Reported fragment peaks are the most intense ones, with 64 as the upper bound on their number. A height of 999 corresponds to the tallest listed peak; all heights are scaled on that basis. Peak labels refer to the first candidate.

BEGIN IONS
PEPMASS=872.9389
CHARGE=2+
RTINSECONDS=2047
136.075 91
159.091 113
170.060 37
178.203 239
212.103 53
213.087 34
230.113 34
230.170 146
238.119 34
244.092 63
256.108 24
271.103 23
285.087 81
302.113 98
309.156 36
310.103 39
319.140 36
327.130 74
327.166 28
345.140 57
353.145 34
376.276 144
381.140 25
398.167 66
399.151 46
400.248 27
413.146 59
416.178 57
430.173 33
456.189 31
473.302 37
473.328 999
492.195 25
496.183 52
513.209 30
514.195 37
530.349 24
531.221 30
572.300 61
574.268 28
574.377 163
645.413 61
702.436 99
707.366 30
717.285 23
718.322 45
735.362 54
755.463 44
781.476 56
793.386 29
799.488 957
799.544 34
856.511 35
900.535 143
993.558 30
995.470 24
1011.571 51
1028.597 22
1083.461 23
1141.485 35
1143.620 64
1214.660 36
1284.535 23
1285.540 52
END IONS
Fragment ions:
  376.276 y1+ +K(tmt)
  473.328 y2+ +P
  574.377 y3+ +T
  645.413 y4+ +A
  702.436 y5+ +G
  799.488 y6+ +P
  900.535 y7+ +T
  1028.597 y8+ +Q
  1143.620 y9+ +D
  1214.660 y10+ +A
  302.113 b2+ +WD
  430.173 b3+ +Q
  531.221 b4+ +T
  717.285 b6+ +AD
  781.476 y6-H2O+
  1011.571 y8-NH3+
  413.146 b3-NH3+
  513.209 b4-H2O+
  514.195 b4-NH3+
  212.103 int QT-H2O
  230.113 int QT
  244.092 int DQ
  309.156 int QTP-H2O
  327.130 int DQT-H2O
  327.166 int QTP
  345.140 int DQT
  416.178 int DQTA
  159.091 W immonium
  230.170 cleaved tag
Top hit: WDQTADQTPGATPK(tmt)
ID confidence: 0.99
Modified residues: a TMT 6/10/11-plex tag on K14
Chemical formula: C73[13C]4H118N19[15N]O26
Monoisotopic mass: 1743.8631 Da
Share of listed intensity explained: 71%
From protein: Splicing factor 3B subunit 1 (Sf3b1, Q99NB9)
Residues: 200-213
Neutral mass: 1743.863 Da

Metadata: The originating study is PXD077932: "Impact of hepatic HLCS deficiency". The analysed material came from Mus musculus. Experimental condition: run type: fraction series; material: liver; genotype: Hlcs floxed; time: 24 h fasted; tmt mix: eGFP-injected control and iCre-injected Hlcs liver knockout; fraction: 6. Cleavage enzyme: trypsin. These are HCD spectra acquired on Orbitrap Fusion Lumos.